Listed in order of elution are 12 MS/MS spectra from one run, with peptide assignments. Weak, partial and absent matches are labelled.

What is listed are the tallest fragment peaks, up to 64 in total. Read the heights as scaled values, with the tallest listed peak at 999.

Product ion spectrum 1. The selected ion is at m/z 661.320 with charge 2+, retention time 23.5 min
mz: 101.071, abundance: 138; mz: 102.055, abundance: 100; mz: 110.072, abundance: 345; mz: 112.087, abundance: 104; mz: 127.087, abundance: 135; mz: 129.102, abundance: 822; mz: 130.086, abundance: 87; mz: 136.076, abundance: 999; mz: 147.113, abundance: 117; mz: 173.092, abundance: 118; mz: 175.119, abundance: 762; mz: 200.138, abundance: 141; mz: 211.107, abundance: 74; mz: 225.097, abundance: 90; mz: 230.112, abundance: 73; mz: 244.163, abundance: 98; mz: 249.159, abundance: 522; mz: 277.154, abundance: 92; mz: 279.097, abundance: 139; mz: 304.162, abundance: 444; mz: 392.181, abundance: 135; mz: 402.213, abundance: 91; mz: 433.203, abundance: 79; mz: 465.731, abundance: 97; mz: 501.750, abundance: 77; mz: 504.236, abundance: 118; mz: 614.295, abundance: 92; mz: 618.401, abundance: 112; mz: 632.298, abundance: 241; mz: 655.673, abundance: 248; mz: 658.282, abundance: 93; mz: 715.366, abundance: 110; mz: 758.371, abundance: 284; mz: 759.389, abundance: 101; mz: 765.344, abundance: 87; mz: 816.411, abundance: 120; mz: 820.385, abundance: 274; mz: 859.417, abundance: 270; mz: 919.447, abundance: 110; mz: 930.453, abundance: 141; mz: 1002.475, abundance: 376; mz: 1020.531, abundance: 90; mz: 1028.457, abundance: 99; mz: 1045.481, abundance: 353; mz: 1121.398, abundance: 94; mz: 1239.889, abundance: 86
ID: IYDATSGHK[Carbamyl]MR (prob. 85%)
Modified residues: carbamylation on K9; Molecular formula: C55H88N18O18S; Bonds covered: 5 of 10; Order not shown by the fragments: I1-Y2, S6-M10
Annotation:
110.072  H immonium
112.087  R-NH3 immonium
136.076  Y immonium
173.092  internal AT
175.119  y1
249.159  a2
277.154  b2
279.097  internal YD
392.181  b3
465.731  y8(2+)
758.371  y6
859.417  y7
930.453  y8
1028.457  y9-NH3
1045.481  y9

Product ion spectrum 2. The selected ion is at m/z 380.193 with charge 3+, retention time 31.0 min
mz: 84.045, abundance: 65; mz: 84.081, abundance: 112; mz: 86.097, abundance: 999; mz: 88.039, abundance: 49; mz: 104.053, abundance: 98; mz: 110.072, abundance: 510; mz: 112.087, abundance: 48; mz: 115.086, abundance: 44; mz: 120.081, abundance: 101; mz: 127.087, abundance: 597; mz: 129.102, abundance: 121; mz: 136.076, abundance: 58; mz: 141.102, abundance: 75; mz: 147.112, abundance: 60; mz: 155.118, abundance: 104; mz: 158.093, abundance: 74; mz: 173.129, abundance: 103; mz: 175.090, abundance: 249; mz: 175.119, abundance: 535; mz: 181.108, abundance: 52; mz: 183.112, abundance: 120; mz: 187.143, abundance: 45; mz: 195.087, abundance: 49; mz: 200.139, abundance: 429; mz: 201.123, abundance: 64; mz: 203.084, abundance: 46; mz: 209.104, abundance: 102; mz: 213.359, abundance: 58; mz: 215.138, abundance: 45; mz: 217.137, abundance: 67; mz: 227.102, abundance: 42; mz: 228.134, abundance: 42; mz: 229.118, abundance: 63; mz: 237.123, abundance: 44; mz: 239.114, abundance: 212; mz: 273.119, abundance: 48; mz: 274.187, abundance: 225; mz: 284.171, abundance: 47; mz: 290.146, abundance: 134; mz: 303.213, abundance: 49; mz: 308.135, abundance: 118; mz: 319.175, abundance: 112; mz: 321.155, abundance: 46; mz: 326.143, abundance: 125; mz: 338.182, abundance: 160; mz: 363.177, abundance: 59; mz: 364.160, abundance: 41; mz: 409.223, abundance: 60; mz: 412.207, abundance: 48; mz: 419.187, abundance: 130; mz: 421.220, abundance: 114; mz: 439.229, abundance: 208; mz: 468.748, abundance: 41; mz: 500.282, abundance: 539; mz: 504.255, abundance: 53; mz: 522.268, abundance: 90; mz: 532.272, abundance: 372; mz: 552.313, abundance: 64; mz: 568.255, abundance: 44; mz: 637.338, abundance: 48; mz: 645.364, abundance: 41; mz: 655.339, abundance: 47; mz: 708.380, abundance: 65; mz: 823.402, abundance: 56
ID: THSLLM[Oxidation]TYR with an M+1 precursor (prob. 90%)
Modified residues: oxidation on M6; Molecular formula: C49H80N14O15S; Bonds covered: 6 of 8; Order not shown by the fragments: T1-H2, M6-T7
Annotation:
86.097  L/I immonium
104.053  M immonium
110.072  H immonium
112.087  R-NH3 immonium
136.076  Y immonium
158.093  y1-NH3
175.119  y1
239.114  b2
308.135  b3-H2O
321.155  y2-NH3
326.143  b3
338.182  y2
421.220  b4-H2O
439.229  b4
522.268  y4-CH4SO
552.313  b5
568.255  y4-H2O

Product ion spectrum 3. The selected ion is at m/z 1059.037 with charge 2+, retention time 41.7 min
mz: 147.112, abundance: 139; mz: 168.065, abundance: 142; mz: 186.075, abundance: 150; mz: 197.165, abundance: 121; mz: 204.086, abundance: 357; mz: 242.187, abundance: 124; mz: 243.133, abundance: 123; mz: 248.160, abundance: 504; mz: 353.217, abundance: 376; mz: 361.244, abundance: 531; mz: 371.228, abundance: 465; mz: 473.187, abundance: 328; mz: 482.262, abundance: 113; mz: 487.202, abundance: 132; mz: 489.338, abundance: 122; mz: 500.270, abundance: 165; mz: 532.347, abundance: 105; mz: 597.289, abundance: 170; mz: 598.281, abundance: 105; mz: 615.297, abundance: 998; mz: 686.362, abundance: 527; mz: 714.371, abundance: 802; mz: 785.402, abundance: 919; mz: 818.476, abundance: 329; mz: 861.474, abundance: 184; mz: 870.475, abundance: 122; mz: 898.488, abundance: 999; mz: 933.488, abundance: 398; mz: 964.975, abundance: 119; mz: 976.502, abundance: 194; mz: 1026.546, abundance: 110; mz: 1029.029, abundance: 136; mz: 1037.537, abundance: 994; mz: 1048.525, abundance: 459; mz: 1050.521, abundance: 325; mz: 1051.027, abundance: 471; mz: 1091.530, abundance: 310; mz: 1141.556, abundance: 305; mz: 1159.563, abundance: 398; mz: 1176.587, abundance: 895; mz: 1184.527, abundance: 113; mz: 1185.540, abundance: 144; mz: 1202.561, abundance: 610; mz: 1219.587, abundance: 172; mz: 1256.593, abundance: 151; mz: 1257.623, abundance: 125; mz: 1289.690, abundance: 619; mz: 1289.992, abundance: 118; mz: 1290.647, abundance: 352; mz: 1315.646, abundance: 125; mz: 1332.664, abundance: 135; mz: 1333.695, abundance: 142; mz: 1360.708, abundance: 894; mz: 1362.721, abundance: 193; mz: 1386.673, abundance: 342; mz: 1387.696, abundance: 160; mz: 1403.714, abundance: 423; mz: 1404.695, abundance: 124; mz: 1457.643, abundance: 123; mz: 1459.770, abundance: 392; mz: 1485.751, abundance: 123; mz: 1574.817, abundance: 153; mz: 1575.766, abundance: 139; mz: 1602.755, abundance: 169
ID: KLEEDVAIQDDSNQK[Carbamyl]LTK (prob. 90%)
Modified residues: carbamylation on K15; Molecular formula: C88H149N25O35; Bonds covered: 14 of 17; Order not shown by the fragments: K1-L2, S12-Q14
Annotation:
147.112  y1
242.187  b2
243.133  internal LE
248.160  y2
353.217  b3-H2O
361.244  y3
371.228  b3
473.187  internal EEDV
482.262  b4-H2O
487.202  internal LEED
500.270  b4
532.347  y4
597.289  b5-H2O
615.297  b5
714.371  b6
785.402  b7
861.474  y7
898.488  b8
976.502  y8
1026.546  b9
1050.521  prec-NH3(2+)
1051.027  prec-NH3(2+) iso1
1091.530  y9
1202.561  y10-NH3
1219.587  y10
1256.593  b11
1315.646  y11-NH3
1332.664  y11
1386.673  y12-NH3
1403.714  y12
1485.751  y13-NH3

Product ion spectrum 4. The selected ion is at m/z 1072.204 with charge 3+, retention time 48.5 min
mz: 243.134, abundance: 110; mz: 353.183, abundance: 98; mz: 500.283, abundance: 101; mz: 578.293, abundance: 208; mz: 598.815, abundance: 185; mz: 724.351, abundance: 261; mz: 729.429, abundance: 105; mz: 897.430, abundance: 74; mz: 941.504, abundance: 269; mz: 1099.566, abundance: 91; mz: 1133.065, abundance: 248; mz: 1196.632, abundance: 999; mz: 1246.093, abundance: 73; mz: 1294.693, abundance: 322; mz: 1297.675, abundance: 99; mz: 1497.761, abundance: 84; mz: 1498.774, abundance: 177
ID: IEEPPGTPQPGPSTSAGIEATPGTPDTKPVER with an M+1 precursor (prob. 90%)
Modified residues: none; Molecular formula: C138H221N37O51; Bonds covered: 10 of 31; Order not shown by the fragments: I1-E2, E3-T7, P8-Q9, P10-I18, E19-A20, G23-T24, P25-D26, T27-K28, P29-R32
Annotation:
243.134  b2
353.183  internal PPGT
500.283  y4
578.293  internal PPGTPQ
598.815  y11(2+)
724.351  b7
729.429  y6
941.504  y8
1099.566  y10
1133.065  y23(2+)
1196.632  y11
1297.675  y12
1497.761  y14
1498.774  y14 iso1

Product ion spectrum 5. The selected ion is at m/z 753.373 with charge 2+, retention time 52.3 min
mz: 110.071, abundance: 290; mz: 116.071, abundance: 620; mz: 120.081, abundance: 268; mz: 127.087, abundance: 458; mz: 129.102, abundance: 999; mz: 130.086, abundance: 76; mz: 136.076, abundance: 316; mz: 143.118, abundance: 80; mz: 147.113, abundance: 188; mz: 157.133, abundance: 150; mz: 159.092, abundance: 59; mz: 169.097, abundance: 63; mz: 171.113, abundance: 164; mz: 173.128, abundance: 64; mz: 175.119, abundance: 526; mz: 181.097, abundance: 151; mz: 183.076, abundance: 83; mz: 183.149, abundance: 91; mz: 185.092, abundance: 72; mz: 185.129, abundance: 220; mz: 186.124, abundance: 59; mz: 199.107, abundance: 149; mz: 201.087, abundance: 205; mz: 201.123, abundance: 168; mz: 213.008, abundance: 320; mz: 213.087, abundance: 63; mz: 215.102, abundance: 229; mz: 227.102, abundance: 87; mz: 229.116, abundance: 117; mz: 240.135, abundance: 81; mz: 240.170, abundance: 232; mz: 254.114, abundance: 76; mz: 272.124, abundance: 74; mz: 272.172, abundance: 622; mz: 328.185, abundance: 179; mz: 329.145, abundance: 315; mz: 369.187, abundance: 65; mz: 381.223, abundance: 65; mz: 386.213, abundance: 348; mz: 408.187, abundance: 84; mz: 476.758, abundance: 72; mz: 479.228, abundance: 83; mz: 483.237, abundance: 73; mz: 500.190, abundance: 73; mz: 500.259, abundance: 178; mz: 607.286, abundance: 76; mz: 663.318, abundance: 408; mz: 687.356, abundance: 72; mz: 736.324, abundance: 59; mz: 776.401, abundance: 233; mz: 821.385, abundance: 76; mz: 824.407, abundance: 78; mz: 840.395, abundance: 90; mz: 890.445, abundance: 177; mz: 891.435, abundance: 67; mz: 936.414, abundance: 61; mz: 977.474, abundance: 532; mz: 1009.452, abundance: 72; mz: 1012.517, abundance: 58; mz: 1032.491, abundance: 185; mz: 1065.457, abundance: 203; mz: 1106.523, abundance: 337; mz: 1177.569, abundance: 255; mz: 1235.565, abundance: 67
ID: VDLAESNLYNPNR with an M+1 precursor (prob. 99%)
Modified residues: none; Molecular formula: C64H101N19O23; Bonds covered: 10 of 12; Order not shown by the fragments: V1-D2, P11-N12
Annotation:
136.076  Y immonium
175.119  y1
215.102  b2
328.185  b3
369.187  y3-NH3
386.213  y3
483.237  y4-NH3
500.259  y4
663.318  y5
776.401  y6
824.407  b8-H2O
890.445  y7
977.474  y8
1106.523  y9
1177.569  y10

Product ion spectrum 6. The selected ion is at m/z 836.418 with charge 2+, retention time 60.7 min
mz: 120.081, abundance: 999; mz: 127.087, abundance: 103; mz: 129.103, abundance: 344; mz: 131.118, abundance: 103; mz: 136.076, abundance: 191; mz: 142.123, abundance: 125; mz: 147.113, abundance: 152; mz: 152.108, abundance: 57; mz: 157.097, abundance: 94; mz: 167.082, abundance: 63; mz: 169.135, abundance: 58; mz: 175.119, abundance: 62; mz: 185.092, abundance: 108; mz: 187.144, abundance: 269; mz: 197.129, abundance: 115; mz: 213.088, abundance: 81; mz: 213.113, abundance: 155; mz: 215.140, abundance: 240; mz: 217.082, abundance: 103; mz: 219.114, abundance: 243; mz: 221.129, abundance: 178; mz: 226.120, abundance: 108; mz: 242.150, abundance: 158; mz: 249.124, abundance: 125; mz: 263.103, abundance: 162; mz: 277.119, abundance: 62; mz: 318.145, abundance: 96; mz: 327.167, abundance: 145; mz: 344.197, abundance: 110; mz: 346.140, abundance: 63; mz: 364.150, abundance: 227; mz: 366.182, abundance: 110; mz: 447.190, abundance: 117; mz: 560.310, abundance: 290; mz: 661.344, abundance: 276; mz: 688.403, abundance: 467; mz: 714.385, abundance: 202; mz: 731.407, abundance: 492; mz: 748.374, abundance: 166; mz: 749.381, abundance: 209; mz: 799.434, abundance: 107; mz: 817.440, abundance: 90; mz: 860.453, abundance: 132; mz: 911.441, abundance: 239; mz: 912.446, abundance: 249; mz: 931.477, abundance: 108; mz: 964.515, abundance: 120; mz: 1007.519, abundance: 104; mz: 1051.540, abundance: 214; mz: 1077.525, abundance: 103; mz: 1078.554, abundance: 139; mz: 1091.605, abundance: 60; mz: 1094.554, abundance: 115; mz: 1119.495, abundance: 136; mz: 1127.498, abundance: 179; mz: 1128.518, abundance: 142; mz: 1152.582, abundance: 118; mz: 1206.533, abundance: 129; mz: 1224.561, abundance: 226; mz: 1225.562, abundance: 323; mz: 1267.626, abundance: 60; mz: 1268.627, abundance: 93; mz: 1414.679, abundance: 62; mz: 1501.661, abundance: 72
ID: unknown

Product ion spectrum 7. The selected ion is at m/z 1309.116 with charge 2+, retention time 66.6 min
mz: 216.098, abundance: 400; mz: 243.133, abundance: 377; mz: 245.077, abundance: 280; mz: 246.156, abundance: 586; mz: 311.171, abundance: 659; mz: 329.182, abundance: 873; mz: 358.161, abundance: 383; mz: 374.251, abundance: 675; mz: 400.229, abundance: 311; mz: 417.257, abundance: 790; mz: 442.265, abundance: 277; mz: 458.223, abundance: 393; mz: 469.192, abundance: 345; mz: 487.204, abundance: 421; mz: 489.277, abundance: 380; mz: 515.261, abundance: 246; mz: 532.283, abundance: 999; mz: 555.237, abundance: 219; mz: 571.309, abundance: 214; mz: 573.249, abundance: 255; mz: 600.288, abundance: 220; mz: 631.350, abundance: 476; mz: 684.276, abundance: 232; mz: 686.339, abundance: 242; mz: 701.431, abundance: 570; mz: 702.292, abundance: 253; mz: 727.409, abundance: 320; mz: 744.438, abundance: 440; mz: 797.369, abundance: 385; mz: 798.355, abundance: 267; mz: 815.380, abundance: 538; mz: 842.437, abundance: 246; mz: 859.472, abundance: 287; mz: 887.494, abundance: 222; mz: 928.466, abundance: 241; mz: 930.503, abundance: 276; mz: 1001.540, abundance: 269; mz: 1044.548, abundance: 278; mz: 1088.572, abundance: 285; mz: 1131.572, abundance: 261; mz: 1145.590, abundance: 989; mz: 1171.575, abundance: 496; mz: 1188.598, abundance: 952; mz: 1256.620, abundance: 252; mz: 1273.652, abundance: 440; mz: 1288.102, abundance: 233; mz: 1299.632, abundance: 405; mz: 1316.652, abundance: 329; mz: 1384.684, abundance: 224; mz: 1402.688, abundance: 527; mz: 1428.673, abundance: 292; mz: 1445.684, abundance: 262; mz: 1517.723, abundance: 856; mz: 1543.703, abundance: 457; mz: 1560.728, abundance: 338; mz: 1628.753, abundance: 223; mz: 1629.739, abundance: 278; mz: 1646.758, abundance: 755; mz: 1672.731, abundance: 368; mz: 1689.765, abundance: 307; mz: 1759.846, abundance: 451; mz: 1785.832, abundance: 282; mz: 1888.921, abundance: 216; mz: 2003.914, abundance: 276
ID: ISQLEDELEDEQGSNADLVDK[Carbamyl]AR (prob. 90%)
Modified residues: carbamylation on K21; Molecular formula: C106H173N31O46; Bonds covered: 19 of 22; Order not shown by the fragments: I1-Q3, A22-R23
Annotation:
216.098  internal SQ
243.133  internal LE
245.077  internal ED
246.156  y2
311.171  b3-H2O
329.182  b3
358.161  internal LED
400.229  y3-NH3
417.257  y3
442.265  b4
458.223  internal SQLE
487.204  internal LEDE
515.261  y4-NH3
532.283  y4
571.309  b5
631.350  y5
686.339  b6
727.409  y6-NH3
744.438  y6
797.369  b7-H2O
798.355  b7-NH3
815.380  b7
842.437  y7-NH3
859.472  y7
928.466  b8
930.503  y8
1044.548  y9
1131.572  y10
1171.575  y11-NH3
1188.598  y11
1299.632  y12-NH3
1316.652  y12
1428.673  y13-NH3
1445.684  y13
1543.703  y14-NH3
1560.728  y14
1672.731  y15-NH3
1689.765  y15
1785.832  y16-NH3

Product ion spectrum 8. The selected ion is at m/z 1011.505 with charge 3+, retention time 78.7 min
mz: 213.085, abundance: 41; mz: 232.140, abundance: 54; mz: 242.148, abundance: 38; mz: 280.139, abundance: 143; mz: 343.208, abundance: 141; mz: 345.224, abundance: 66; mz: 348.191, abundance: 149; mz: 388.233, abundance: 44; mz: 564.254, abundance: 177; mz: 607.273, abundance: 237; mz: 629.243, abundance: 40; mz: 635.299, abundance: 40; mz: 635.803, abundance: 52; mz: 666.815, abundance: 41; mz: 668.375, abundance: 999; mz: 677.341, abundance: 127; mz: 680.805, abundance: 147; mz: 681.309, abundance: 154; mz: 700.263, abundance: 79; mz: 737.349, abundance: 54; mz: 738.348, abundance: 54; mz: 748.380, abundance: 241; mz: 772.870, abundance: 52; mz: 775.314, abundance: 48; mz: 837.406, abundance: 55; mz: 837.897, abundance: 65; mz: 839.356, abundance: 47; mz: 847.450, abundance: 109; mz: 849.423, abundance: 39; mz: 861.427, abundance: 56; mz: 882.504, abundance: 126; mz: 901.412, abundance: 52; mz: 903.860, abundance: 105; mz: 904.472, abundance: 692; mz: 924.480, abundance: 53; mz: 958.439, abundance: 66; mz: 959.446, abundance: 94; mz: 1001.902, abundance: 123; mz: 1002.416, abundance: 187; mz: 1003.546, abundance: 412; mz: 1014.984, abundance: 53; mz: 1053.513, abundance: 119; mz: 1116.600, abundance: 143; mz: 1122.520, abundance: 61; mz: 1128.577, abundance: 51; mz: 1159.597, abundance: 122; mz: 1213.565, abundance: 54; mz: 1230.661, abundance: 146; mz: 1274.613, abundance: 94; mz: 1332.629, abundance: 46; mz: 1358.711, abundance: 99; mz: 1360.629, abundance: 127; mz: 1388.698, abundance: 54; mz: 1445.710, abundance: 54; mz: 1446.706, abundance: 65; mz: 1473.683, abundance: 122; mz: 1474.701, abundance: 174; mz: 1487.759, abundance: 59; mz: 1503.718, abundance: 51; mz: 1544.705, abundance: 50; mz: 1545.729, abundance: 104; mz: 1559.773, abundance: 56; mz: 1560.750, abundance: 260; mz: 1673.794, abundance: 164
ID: AAHPDRYIEC[Carbamidomethyl]FIAEQNLVGVAIGC[Carbamidomethyl]ATR with an M+1 precursor (prob. 99%)
Modified residues: carbamidomethylation on C10 and carbamidomethylation on C24; Molecular formula: C131H207N39O40S2; Bonds covered: 16 of 26; Order not shown by the fragments: A1-H3, P4-I8, G23-R27
Annotation:
213.085  internal PD
242.148  internal AIG
280.139  b3
564.254  y5
607.273  b10(2+)
677.341  y6
680.805  b11(2+)
681.309  b11(2+) iso1
737.349  b12(2+)
748.380  y7
772.870  b13(2+)
837.406  b14(2+)
847.450  y8
901.412  b15(2+)
904.472  y9
924.480  b8
958.439  b16(2+)
1003.546  y10
1014.984  b17(2+)
1053.513  b9
1116.600  y11
1213.565  b10
1230.661  y12
1358.711  y13
1360.629  b11
1473.683  b12
1487.759  y14
1544.705  b13
1673.794  b14

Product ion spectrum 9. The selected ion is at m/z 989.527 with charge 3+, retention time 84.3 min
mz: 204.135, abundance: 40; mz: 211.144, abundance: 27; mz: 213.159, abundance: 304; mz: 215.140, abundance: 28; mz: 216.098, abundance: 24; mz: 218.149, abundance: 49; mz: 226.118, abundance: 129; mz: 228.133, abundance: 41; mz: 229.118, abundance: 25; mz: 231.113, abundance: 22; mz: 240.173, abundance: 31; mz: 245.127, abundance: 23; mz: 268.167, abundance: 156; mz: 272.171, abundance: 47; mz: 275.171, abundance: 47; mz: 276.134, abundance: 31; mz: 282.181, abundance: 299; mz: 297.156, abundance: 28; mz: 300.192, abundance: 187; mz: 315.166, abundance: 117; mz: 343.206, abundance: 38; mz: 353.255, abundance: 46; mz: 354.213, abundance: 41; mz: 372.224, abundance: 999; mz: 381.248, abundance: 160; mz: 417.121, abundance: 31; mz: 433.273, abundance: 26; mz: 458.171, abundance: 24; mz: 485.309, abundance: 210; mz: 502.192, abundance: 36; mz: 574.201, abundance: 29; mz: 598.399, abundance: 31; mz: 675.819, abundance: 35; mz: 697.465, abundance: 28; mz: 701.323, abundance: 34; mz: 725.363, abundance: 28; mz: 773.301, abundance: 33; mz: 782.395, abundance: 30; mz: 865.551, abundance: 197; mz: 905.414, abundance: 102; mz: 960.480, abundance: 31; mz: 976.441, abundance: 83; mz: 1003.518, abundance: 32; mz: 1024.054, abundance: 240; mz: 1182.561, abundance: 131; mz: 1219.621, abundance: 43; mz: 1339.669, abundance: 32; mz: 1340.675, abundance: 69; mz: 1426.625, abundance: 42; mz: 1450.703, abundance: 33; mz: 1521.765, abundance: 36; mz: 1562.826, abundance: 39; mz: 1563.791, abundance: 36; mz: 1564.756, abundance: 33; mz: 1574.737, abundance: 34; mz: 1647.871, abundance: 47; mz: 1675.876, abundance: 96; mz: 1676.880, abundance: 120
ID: VISVQFEDPQYDRDFLFPAVILPGAK with an M+2 precursor (prob. 90%)
Modified residues: none; Molecular formula: C140H210N32O39; Bonds covered: 10 of 25; Order not shown by the fragments: V1-I2, V4-Q5, F6-D8, P9-F17, P18-A19, V20-I21, A25-K26
Annotation:
211.144  internal LP
213.159  b2
218.149  y2
226.118  internal PQ
228.133  internal VQ
245.127  internal FP
268.167  internal PAV
275.171  y3
276.134  internal QF
282.181  b3-H2O
297.156  internal SVQ-H2O
300.192  b3
315.166  internal SVQ
354.213  y4-H2O
372.224  y4
381.248  b4-H2O
485.309  y5
697.465  y7
865.551  y9
1024.054  y18(2+)
1219.621  y21(2+)

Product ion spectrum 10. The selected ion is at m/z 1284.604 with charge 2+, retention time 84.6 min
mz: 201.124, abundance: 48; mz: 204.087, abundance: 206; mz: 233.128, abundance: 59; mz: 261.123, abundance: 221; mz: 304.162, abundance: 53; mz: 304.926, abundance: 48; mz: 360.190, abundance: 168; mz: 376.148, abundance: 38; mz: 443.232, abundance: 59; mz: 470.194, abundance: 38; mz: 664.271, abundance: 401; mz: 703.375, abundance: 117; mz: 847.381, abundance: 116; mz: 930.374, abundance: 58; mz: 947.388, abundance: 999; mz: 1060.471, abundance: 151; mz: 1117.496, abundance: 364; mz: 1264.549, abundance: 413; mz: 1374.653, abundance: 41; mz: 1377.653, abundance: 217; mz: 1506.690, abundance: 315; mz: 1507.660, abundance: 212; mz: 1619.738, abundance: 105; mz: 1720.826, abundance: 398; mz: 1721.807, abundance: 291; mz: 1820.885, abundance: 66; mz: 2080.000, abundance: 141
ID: GDVTDPYVTIEIFGIPADC[Carbamidomethyl]AEER with an M+1 precursor (prob. 90%)
Modified residues: carbamidomethylation on C19; Molecular formula: C112H171N27O40S; Bonds covered: 10 of 22; Order not shown by the fragments: G1-D5, P6-V8, T9-I10, P16-D18, C19-E21, E22-R23
Annotation:
201.124  internal VT
233.128  internal PY-CO
261.123  internal PY
304.162  y2
360.190  internal PYV
376.148  internal DPY
664.271  y5
847.381  b8
947.388  y8
1060.471  y9
1117.496  y10
1264.549  y11
1377.653  y12
1506.690  y13
1720.826  y15
2080.000  y18

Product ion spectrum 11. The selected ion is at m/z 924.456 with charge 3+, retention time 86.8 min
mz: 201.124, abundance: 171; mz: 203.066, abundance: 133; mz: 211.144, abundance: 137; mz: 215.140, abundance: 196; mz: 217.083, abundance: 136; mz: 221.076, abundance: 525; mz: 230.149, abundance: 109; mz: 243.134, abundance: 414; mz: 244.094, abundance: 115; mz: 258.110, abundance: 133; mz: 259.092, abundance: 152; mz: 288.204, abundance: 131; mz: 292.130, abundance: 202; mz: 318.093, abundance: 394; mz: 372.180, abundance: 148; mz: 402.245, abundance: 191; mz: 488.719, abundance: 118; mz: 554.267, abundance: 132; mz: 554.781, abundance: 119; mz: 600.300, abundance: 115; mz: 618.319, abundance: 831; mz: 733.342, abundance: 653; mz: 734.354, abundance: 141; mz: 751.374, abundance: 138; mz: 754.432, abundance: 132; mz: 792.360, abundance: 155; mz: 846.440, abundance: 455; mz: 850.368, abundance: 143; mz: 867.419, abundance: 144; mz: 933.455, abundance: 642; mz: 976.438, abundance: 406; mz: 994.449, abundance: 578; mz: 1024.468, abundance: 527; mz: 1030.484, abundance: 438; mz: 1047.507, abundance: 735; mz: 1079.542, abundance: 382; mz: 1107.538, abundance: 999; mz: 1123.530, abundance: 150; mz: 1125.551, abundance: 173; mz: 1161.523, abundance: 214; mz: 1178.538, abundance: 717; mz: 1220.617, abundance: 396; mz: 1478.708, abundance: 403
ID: YLRDEDTTIIEELMNSIDSENIR with an M+2 precursor (prob. 90%)
Modified residues: none; Molecular formula: C116H189N31O45S; Bonds covered: 13 of 22; Order not shown by the fragments: Y1-D6, S19-E20, I22-R23
Annotation:
201.124  internal SI
203.066  internal DS
215.140  internal TI
217.083  internal DT
243.134  internal IE
244.094  internal EN
259.092  internal EE
288.204  y2
402.245  y3
488.719  b8-H2O(2+)
554.267  b9(2+)
600.300  y5-H2O
618.319  y5
733.342  y6
792.360  b6
846.440  y7
933.455  y8
976.438  b8-H2O
994.449  b8
1030.484  y9-NH3
1047.507  y9
1079.542  a9
1107.538  b9
1161.523  y10-NH3
1178.538  y10
1220.617  b10
1478.708  b12

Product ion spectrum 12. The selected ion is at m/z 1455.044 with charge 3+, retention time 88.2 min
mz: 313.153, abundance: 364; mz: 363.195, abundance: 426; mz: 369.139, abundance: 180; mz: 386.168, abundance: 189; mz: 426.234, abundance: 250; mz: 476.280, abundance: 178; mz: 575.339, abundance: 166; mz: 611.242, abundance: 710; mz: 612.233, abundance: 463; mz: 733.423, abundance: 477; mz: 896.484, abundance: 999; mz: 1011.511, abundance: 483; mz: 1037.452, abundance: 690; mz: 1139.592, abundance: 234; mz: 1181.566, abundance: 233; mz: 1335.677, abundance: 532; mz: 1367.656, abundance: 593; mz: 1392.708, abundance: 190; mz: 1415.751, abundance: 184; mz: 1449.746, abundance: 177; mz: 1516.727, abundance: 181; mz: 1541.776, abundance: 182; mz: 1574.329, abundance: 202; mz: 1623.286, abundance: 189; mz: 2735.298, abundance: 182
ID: QQEQDPTN[Deamidated]LYIANLPLYFSEQNLENM[Oxidation]LKDYGTVISTR (prob. 40%) or QQEQDPTNLYIANLPLYFSEQNLENM[Oxidation]LKDYGTVISTR with an M+1 precursor (prob. 25%) or QQEQDPTNLYIAN[Deamidated]LPLYFSEQNLENM[Oxidation]LKDYGTVISTR (prob. 5%) or QQEQDPTNLYIANLPLYFSEQNLEN[Deamidated]M[Oxidation]LKDYGTVISTR (prob. 5%)
Deamidation and a 13C precursor both add about 1 Da.
Annotation for the leading candidate:
363.195  y3
369.139  b3-NH3
386.168  b3
476.280  y4
575.339  y5
611.242  b5-H2O
612.233  b5-NH3
733.423  y7
896.484  y8
1011.511  y9
1037.452  b9-H2O
1139.592  y10
1367.656  y23(2+)
1516.727  y26(2+)

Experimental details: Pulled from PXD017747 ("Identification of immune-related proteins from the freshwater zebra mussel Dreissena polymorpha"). Biological source: Dreissena polymorpha. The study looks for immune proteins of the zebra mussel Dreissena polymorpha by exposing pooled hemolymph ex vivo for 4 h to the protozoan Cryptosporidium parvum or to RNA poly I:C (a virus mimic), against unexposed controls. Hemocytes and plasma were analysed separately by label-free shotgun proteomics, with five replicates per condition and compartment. Digestion: trypsin. Data acquired on Q Exactive HF.